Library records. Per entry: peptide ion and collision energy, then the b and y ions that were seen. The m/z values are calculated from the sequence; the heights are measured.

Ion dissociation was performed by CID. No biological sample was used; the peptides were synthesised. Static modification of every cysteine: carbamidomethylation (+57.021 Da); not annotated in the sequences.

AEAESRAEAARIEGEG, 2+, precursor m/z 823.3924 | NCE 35
262.10|1 "y3"
272.12|1 "b3"
391.15|1 "y4"
401.17|1 "b4"
422.69|1 "b8^2"
458.21|1 "b9^2"
466.23|1 "y9^2"
488.20|1 "b5"
504.23|1 "y5"
571.78|11 "b11^2"
579.80|2 "y11^2"
623.31|44 "y12^2"
628.32|5 "b12^2"
644.30|9 "b6"
660.33|3 "y6"
687.83|3 "y13^2"
692.84|58 "b13^2"
715.34|5 "b7"
721.36|6 "b14^2"
723.35|100 "y14^2"
731.37|6 "y7"
785.88|35 "b15^2"
787.87|4 "y15^2"
802.41|21 "y8"
844.38|16 "b8"
915.42|4 "b9"
931.45|5 "y9"
986.45|5 "b10"
1002.49|15 "y10"
1142.55|1 "b11"
1158.59|1 "y11"
1245.62|1 "y12"
1255.64|1 "b12"
1374.66|1 "y13"
1445.70|1 "y14"

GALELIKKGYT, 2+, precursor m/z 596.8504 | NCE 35
242.15|22 "b3"
283.13|5 "y2"
340.15|1 "y3"
355.22|5 "y6^2"
363.23|1 "b7^2"
371.19|30 "b4"
411.76|14 "y7^2"
427.28|3 "b8^2"
455.79|5 "b9^2"
468.25|59 "y4"
476.28|33 "y8^2"
484.28|49 "b5"
532.82|100 "y9^2"
537.32|63 "b10^2"
568.34|8 "y10^2"
709.42|97 "y6"
725.46|2 "b7"
822.51|80 "y7"
853.55|23 "b8"
910.57|14 "b9"
951.55|33 "y8"
1064.64|3 "y9"
1073.64|5 "b10"

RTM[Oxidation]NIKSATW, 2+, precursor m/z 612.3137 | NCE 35
205.10|20 "y1"
258.16|4 "b2"
306.14|50 "y2"
316.66|2 "b5^2"
353.20|2 "y6^2"
377.18|2 "y3"
380.71|3 "b6^2"
405.19|6 "b3"
410.22|2 "y7^2"
424.23|8 "b7^2"
459.74|17 "b8^2"
464.21|16 "y4"
483.74|12 "y8^2"
510.27|48 "b9^2"
519.23|75 "b4"
534.26|5 "y9^2"
592.31|24 "y5"
632.32|100 "b5"
705.39|5 "y6"
760.41|69 "b6"
819.44|7 "y7"
847.45|18 "b7"
918.48|51 "b8"
966.47|2 "y8"
1019.53|11 "b9"
1067.52|1 "y9"

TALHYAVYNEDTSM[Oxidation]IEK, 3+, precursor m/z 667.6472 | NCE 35
195.12|1 "y3^2"
212.12|1 "b4^2"
268.64|1 "y4^2"
276.16|11 "y2"
286.18|1 "b3"
293.65|1 "b5^2"
312.16|1 "y5^2"
329.17|1 "b6^2"
362.68|7 "y6^2"
378.71|7 "b7^2"
389.24|24 "y3"
420.19|4 "y7^2"
423.24|3 "b4"
460.24|12 "b8^2"
517.26|32 "b9^2"
536.27|24 "y4"
541.74|39 "y9^2"
586.30|4 "b5"
623.27|100 "y10^2"
623.31|100 "y5"
657.34|19 "b6"
672.80|2 "y11^2"
689.82|43 "b12^2"
708.32|2 "y12^2"
724.35|66 "y6"
756.40|92 "b7"
789.85|13 "y13^2"
839.38|98 "y7"
914.92|4 "y15^2"
919.47|92 "b8"
950.44|11 "y16^2"
968.42|29 "y8"
1033.51|11 "b9"
1082.47|17 "y9"
1162.55|5 "b10"
1245.53|2 "y10"
1277.58|2 "b11"
1344.60|1 "y11"
1378.63|1 "b12"
1415.64|1 "y12"
1465.66|1 "b13"
1612.69|1 "b14"